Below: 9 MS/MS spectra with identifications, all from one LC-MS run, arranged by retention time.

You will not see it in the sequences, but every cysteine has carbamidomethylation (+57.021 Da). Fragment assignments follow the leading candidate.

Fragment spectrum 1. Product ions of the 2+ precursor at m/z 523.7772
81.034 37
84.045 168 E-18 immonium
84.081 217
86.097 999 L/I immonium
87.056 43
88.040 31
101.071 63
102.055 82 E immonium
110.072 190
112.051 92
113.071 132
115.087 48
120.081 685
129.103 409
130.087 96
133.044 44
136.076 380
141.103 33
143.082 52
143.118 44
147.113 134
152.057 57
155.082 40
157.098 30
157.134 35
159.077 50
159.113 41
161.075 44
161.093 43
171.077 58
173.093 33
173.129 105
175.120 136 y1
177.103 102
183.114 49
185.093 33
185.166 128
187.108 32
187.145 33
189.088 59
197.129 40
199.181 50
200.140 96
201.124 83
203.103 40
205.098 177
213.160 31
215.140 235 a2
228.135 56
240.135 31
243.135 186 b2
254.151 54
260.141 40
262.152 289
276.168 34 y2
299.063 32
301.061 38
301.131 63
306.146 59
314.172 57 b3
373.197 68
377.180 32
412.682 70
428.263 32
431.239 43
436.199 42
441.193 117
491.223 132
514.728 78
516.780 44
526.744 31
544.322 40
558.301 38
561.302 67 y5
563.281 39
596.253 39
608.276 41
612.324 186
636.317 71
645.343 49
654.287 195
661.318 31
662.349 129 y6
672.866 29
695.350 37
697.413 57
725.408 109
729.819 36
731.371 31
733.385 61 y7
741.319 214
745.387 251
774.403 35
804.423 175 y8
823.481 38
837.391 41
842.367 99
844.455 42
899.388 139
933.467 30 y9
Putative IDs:
1. IEAATGVETR 0.99
Modifications: none; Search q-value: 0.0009

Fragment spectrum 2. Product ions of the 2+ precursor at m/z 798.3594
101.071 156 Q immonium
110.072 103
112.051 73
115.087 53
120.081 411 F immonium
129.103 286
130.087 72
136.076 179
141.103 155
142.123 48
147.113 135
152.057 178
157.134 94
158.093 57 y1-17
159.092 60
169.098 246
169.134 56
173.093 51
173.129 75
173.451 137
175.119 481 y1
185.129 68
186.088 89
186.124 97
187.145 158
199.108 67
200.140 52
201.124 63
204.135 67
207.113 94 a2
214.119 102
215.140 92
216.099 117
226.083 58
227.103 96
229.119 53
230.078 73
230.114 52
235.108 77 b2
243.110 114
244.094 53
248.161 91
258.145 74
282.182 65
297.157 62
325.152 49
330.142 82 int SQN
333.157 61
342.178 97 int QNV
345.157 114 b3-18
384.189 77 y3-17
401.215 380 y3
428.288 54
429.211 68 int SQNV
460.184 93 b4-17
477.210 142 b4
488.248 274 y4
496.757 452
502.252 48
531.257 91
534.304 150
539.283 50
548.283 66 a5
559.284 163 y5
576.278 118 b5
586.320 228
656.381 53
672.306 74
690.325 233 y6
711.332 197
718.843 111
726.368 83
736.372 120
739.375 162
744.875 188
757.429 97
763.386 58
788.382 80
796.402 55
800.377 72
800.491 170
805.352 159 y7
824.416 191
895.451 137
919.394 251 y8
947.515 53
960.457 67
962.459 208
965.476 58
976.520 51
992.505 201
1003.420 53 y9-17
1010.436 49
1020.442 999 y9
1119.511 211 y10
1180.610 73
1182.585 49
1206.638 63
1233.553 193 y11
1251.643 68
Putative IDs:
1. FSQNVTNDMASPER 0.99
Modifications: none; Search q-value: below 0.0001

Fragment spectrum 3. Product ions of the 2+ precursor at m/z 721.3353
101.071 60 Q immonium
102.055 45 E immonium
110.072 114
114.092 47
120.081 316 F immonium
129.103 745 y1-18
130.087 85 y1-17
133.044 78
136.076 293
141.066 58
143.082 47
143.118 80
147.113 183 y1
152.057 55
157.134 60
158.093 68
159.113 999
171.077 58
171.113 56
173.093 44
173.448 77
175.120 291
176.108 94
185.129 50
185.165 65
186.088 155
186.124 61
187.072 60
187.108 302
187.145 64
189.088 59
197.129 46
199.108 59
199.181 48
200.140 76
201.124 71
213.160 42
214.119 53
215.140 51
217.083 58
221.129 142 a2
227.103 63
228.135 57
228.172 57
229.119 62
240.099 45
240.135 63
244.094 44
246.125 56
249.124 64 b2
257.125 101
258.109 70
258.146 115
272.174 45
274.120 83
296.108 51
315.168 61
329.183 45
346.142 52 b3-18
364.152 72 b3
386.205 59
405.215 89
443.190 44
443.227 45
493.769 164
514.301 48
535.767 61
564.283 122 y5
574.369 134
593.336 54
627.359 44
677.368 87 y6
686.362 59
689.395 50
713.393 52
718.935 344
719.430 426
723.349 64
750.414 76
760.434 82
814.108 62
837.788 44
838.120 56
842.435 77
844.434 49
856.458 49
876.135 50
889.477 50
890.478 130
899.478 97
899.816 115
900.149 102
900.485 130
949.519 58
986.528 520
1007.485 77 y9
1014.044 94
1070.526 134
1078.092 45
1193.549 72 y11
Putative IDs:
1. FTDASNELGTQMK 0.90
Modifications: none; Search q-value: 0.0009

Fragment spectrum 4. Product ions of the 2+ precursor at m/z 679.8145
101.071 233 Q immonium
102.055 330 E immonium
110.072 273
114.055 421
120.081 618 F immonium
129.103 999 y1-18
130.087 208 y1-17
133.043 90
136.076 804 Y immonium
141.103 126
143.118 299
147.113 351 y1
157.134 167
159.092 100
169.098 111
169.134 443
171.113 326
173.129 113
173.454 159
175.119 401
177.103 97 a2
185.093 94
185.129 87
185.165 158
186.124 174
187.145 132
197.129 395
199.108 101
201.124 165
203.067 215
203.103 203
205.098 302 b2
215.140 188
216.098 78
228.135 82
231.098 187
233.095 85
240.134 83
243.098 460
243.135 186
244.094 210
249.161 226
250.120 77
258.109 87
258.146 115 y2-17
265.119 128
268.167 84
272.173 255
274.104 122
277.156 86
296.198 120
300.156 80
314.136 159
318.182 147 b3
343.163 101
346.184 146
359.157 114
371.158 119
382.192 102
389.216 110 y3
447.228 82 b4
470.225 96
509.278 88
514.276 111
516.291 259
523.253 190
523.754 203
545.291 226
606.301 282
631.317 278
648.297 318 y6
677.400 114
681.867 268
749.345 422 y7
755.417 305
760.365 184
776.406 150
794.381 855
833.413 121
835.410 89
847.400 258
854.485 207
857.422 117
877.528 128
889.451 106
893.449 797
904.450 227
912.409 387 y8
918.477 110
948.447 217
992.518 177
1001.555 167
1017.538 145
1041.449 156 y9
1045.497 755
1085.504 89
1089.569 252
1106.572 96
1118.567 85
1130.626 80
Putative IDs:
1. FGLEYTGSDNQK 0.99
Modifications: none; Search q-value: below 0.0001

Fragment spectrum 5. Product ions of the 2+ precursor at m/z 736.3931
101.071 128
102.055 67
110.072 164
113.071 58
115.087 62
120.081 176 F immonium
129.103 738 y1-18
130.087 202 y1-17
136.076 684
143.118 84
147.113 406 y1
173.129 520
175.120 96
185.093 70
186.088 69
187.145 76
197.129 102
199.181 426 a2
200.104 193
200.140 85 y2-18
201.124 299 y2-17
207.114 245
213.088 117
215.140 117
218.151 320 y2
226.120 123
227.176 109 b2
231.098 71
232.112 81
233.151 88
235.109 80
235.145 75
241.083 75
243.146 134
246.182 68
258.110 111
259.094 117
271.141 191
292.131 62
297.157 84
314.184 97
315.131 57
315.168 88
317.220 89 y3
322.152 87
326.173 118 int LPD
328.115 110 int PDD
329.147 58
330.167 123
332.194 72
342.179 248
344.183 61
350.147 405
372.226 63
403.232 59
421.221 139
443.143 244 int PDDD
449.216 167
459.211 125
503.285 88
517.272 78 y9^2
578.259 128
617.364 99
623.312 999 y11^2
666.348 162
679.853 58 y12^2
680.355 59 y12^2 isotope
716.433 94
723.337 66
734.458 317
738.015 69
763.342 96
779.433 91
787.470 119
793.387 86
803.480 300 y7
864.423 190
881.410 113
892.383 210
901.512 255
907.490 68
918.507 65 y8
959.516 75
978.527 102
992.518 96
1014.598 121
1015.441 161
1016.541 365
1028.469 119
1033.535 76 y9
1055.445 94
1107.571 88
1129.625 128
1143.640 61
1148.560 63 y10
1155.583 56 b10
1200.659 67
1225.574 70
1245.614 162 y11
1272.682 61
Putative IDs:
1. LLPDDDPNKFVAK 0.99
Modifications: none; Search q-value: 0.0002

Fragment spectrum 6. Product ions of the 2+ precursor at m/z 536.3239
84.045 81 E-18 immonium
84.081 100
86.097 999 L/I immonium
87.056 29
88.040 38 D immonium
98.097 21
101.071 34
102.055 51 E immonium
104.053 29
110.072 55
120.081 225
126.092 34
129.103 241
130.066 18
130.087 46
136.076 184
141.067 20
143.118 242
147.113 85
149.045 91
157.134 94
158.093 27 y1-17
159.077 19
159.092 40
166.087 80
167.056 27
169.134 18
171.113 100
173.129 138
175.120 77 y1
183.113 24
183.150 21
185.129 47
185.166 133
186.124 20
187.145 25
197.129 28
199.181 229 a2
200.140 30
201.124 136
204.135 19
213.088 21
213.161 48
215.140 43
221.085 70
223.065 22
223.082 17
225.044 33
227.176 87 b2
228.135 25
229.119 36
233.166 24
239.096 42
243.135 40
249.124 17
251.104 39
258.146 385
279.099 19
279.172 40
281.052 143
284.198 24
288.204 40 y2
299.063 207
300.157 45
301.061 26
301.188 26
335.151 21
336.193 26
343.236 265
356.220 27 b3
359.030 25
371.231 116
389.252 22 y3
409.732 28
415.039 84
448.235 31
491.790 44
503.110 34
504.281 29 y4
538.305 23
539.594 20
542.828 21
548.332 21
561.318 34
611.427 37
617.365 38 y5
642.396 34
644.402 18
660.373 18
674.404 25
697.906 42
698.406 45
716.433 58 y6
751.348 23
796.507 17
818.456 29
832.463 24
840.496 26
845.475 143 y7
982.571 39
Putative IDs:
1. IIEVLDTLR 0.99
Modifications: none; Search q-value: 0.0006

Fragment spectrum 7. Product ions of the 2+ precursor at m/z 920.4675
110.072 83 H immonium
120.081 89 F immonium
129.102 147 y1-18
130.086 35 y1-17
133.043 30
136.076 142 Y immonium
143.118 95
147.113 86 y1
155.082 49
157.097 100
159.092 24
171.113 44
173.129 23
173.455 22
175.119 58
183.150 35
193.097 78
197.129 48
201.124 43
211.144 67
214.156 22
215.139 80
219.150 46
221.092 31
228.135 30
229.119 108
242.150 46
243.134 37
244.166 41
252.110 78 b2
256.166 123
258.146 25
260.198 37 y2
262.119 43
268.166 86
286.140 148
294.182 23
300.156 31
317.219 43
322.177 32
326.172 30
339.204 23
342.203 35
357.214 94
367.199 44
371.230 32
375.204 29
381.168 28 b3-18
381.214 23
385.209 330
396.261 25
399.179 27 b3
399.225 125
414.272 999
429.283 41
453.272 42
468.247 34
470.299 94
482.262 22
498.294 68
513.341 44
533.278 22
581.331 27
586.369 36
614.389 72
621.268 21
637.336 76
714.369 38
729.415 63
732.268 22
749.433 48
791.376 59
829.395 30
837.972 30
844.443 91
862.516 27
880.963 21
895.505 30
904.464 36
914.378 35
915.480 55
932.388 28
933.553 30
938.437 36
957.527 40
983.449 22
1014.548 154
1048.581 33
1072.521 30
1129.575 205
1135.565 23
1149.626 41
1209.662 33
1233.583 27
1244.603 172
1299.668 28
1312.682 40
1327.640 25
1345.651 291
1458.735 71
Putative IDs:
1. HNFYAGPSILSEYTIK 0.90
Modifications: none; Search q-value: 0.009

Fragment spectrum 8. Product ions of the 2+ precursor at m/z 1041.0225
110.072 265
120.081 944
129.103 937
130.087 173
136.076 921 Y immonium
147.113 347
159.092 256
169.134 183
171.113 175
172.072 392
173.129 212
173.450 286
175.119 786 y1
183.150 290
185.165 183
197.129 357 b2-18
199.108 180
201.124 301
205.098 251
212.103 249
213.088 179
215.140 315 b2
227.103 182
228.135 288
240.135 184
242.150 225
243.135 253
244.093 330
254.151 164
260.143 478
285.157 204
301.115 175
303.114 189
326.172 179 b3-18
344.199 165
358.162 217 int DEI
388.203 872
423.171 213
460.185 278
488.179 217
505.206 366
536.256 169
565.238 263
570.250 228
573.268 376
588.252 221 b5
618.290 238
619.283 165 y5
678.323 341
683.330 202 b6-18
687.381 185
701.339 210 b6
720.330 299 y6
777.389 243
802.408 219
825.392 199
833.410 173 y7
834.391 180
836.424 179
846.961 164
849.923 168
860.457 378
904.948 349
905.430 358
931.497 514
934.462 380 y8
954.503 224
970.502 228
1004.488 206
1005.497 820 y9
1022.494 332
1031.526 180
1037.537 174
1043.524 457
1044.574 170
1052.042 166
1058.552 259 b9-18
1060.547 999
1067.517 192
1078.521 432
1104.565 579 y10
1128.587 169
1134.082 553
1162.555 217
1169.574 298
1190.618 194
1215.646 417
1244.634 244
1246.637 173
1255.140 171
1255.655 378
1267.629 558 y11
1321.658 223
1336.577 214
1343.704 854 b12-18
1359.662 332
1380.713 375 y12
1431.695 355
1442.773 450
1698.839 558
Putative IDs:
1. LTEDEILYVATLTNDNTR 0.99
Modifications: none; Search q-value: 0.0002

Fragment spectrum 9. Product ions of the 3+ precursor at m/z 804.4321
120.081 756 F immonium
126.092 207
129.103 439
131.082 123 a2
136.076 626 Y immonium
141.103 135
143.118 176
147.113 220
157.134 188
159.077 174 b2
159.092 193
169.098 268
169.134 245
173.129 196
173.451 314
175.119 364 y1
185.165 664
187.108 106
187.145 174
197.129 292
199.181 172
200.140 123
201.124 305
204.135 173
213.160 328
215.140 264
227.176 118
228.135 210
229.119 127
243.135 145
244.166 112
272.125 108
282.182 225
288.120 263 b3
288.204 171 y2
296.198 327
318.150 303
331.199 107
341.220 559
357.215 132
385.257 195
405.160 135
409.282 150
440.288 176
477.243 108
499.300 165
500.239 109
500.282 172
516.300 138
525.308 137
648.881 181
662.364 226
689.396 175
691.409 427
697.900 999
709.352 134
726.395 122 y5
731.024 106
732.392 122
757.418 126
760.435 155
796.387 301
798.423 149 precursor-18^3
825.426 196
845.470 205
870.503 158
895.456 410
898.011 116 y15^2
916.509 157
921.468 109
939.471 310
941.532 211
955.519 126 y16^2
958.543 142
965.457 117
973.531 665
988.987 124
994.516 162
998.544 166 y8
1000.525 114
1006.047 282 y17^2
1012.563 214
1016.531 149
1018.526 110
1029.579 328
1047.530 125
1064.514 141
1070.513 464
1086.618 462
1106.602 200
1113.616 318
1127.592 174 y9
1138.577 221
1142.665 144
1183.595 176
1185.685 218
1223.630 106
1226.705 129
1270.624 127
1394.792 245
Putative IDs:
1. SAEITDKLIEAIESGKYQFLR 0.99
Modifications: none; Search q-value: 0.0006

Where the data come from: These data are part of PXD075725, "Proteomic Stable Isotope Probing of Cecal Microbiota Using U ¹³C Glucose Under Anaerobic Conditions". Proteomic stable isotope probing was used to identify active members of mouse cecal microbiota that assimilate carbon from glucose. Cecal microbiota were incubated anaerobically in deoxygenated M9 medium with 100% U-13C glucose, and proteins were analysed by metaproteomics to measure 13C incorporation. Sample details: organism: mouse cecal microbiota; treatment: 100% U-13C glucose labelling; medium: deoxygenated M9 medium with 0.3 g/L sodium thioglycolate; setting: anaerobic incubation. Cleavage enzyme: trypsin. Precursors were fragmented using HCD; instrument: Orbitrap Fusion Lumos.